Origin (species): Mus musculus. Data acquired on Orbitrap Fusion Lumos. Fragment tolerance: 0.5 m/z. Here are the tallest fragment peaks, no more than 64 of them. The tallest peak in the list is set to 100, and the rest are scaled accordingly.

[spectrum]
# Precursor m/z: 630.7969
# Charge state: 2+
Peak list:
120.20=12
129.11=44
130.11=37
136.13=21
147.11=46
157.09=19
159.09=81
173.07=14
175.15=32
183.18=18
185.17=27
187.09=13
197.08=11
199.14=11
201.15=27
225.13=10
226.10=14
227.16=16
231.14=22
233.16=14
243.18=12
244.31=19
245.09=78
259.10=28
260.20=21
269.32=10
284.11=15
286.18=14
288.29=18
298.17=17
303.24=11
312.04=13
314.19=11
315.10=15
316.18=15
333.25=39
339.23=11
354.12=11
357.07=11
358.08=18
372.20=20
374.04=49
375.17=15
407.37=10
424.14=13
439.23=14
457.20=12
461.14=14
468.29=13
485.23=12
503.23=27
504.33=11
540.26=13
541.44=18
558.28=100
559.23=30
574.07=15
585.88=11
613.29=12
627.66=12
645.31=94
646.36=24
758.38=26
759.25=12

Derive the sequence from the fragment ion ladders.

A precursor at m/z 630.7969 with charge 2+ means a neutral mass of 1259.579 Da.

Reading from the C-terminal end, the y series starts at water plus a proton (19.018):
y1 175.15: +156.13 = R
y2 303.24: +128.09 = K/Q
y4 461.14: +157.90 = a mass that would fit A + S, or G + T
y5 558.28: +97.14 = P
y6 645.31: +87.03 = S
y7 758.38: +113.07 = L/I
The last y ion falls 502.21 short of MH+, which corresponds to a gap, not read here

Beginning at a proton (1.007), read the b ions from the N-terminus:
b2 259.10: +258.09 = tentatively E + E
b3 374.04: +114.94 = D
b4 503.23: +129.19 = E

Putting the steps together: [gap 258.09]DELSP[gap 157.90](K/Q)R. This is not a full sequence. Read L as L or I.

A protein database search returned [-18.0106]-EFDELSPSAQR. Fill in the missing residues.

- [-18.0106]-EF: calculated 258.100, observed 258.09
- SA: calculated 158.069, observed 157.90
The peptide's calculated mass is 1259.578 Da.

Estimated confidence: confident, 99%
Labelled peaks:
- 175.15: y1
- 303.24: y2
- 461.14: y4
- 558.28: y5
- 645.31: y6
- 758.38: y7
- 259.10: b2
- 374.04: b3
- 503.23: b4
- 157.09: y1-H2O
- 286.18: y2-NH3
- 540.26: y5-H2O
- 485.23: b4-H2O
- 231.14: a2
- 120.20: immonium F
- 375.17: b3 isotope
- 504.33: b4 isotope
- 559.23: y5 isotope
- 646.36: y6 isotope
- 759.25: y7 isotope